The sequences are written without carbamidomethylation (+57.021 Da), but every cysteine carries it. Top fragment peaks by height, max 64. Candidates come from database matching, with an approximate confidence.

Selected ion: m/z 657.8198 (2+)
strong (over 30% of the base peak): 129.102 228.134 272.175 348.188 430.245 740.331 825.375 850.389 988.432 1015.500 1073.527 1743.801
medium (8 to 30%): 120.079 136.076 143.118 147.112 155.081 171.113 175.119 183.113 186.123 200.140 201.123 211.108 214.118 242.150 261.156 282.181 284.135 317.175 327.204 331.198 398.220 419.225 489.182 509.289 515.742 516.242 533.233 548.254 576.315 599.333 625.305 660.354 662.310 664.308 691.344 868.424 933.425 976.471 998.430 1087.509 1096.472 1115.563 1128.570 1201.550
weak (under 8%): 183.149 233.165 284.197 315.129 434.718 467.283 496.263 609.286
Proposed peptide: INVYYNEASGGK
Probability correct: 0.99
Modified residues: none; Molecular formula: C58H87N15O20; Theoretical neutral mass: 1313.6252 Da; Explained intensity: 41%; Observed mass: 1313.625 Da
Fragment annotation: b2 (228.134), y9 (988.432), y8 (825.375), y1-H2O (129.102), y4 (348.188), y7 (662.310), immonium Y (136.076), y3 (261.156), y5 (419.225), y10 (1087.509), y1 (147.112), a2 (200.140), b3 (327.204), b2-NH3 (211.108), y2-H2O (186.123), y11 (1201.550), int(NEA) (315.129)

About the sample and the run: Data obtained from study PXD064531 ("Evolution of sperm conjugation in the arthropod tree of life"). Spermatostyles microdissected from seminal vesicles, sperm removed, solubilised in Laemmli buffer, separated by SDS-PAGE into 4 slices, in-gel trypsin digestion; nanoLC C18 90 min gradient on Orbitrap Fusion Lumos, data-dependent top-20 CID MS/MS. Recorded for this sample: organism: Cuerna striata; material: spermatostyles (pooled from several males); extract: SDS-PAGE gel slice, in-gel tryptic digest; fraction: gel slice 3. Enzymatic digestion was performed using trypsin. The instrument in this experiment was Orbitrap Fusion Lumos.